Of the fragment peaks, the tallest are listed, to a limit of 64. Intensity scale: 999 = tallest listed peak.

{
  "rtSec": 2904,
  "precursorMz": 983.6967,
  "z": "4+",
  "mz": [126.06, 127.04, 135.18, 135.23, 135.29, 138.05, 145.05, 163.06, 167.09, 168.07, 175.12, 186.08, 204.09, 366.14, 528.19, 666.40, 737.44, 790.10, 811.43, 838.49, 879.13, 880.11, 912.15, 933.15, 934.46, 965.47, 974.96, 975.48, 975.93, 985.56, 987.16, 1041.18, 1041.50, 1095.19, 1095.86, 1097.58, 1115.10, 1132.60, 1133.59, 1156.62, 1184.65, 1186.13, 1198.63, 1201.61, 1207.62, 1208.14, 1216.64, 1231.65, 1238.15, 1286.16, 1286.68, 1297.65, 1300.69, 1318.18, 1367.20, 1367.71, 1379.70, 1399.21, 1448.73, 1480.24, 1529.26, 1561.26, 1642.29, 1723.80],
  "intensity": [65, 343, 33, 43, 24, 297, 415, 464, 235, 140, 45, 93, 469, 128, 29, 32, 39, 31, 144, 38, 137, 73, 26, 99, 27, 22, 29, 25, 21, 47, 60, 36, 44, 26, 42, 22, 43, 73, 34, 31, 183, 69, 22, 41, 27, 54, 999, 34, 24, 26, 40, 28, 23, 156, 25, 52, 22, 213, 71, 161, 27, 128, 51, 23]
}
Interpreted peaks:
mz,ion
175.12,y1
666.40,y5
737.44,y6
838.49,y7
985.56,y8
1132.60,y9
1231.65,y10
138.05,HexNAc fragment
168.07,HexNAc-2H2O
186.08,HexNAc-H2O
204.09,HexNAc
366.14,HexHexNAc
528.19,Hex2HexNAc
811.43,Y1+++
879.13,Y2+++
933.15,Y3+++
987.16,Y4+++
1041.18,Y5+++
1115.10,Y0++
1216.64,Y1++
1318.18,Y2++
1399.21,Y3++
1480.24,Y4++
1561.26,Y5++
What it could be:
- APPRN(+1702.58)YSVIVM(+15.99)FTALQLHR [0.90]
Modifications: an N-glycan of composition HexNAc2Hex8 on N5 and oxidation on M11
Explained intensity: 56%
Cleavages seen: 7 of 18
Neutral mass: 3930.758 Da

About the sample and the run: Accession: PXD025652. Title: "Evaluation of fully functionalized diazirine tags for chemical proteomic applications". The sample was obtained from Homo sapiens. Protein cleavage by trypsin. Fragment spectra were generated by HCD and measured on Orbitrap Fusion Lumos.